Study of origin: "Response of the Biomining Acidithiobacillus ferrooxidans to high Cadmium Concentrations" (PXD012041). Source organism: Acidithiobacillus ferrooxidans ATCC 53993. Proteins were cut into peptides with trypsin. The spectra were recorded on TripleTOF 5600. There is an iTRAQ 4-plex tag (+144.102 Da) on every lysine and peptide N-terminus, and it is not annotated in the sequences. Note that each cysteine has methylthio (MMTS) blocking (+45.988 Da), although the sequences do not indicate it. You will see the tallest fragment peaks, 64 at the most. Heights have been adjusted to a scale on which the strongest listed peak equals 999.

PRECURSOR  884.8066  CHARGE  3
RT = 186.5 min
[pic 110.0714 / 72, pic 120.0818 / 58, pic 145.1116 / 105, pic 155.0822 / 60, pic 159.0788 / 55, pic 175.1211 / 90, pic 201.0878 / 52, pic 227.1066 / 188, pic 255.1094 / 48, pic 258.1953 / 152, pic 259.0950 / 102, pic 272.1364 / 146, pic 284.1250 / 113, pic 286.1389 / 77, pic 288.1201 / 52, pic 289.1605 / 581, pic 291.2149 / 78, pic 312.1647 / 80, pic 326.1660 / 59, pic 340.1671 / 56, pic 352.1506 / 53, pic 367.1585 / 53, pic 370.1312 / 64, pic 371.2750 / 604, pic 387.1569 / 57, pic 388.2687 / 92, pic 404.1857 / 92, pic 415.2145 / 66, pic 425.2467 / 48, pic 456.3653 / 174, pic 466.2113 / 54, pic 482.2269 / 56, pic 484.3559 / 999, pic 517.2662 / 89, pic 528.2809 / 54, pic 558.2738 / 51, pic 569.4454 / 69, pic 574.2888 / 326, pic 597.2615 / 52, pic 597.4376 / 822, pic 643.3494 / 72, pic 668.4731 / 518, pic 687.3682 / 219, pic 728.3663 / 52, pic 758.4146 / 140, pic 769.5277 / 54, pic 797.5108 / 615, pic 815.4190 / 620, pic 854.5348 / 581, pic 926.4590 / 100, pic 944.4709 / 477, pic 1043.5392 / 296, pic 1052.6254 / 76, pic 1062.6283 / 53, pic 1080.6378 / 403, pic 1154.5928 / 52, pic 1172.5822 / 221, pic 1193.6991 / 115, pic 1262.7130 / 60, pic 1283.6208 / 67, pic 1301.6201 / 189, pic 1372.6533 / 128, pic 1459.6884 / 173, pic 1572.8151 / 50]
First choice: LLILAEGPEISAEEVEGALGLDNR, confident, 99%
Formula: C113[13C]3H194N29[15N]O40 | Share of listed intensity explained: 82% | Bond coverage: 22 of 23 | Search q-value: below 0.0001 | From protein: Sigma-54-dependent Fis family transcriptional regulator (DN052_12855, A0A2W1K1L6) | Protein positions: 365-388 | Organism: Acidithiobacillus ferrooxidans | Precursor neutral mass: 2651.398 Da
Peaks accounted for:
175.1211 y1
258.1953 b1
272.1364 y2-17
286.1389 internal VEG
289.1605 y2
371.2750 b2
387.1569 y3-17
404.1857 y3
456.3653 a3
484.3559 b3
517.2662 y4
569.4454 a4
574.2888 y5
597.4376 b4
668.4731 b5
687.3682 y6
758.4146 y7
769.5277 a6
797.5108 b6
815.4190 y8
854.5348 b7
926.4590 y9-18
944.4709 y9
1043.5392 y10
1062.6283 b9-18
1080.6378 b9
1154.5928 y11-18
1172.5822 y11
1193.6991 b10
1262.7130 b11-18
1283.6208 y12-18
1301.6201 y12
1372.6533 y13
1459.6884 y14